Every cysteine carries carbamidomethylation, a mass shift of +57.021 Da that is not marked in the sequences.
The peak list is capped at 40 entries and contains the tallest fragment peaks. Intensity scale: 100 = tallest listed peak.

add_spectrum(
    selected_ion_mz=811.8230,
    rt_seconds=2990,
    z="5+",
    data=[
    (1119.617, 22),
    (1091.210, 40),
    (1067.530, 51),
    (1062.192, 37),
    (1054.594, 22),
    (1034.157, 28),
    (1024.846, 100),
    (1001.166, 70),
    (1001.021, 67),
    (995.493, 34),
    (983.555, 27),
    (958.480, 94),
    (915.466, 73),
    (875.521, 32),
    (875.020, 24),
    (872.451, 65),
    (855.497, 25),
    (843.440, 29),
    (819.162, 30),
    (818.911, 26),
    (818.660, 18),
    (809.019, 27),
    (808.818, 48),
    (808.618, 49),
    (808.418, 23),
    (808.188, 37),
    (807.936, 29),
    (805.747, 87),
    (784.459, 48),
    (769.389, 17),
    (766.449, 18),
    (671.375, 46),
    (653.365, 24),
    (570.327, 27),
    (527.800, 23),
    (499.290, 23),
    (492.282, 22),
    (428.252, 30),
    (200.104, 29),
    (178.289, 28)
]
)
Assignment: AKN(deam)ALATIAQAQEESLGDNKPADDLLNLEGVDRDLAFK
Conf.: 85%
Other possibilities: something else - 15%
Precursor mass error: +7.2 ppm
Share of listed intensity explained: 77%
Taxon: Escherichia coli
Observed mass: 4054.079 Da
Labelled peaks: 200.104 (int AQ), 428.252 (b9++), 492.282 (b10++), 499.290 (b5), 527.800 (b11++), 570.327 (b6), 653.365 (b7-H2O), 671.375 (b7), 766.449 (b8-H2O), 784.459 (b8), 805.747 (y22+++), 808.418 (parent-NH3^5), 808.618 (parent-NH3^5 isotope), 808.818 (parent-NH3^5 2nd isotope), 809.019 (parent-NH3^5 3rd isotope), 843.440 (y23+++), 855.497 (b9), 872.451 (y24+++), 915.466 (y25+++), 958.480 (y26+++), 983.555 (b10), 1001.021 (y18++), 1001.166 (y27+++), 1024.846 (y28+++), 1054.594 (b11), 1067.530 (y29+++), 1091.210 (y30+++)

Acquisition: This one is from Escherichia coli. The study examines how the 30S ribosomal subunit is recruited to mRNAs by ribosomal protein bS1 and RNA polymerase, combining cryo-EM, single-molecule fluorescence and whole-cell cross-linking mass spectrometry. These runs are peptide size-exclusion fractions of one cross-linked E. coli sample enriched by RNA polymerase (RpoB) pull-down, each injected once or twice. Experimental condition: fraction: peptide SEC fraction 5. The peptides come from proteins digested with trypsin. Fragment spectra were generated by HCD and measured on Orbitrap Fusion Lumos.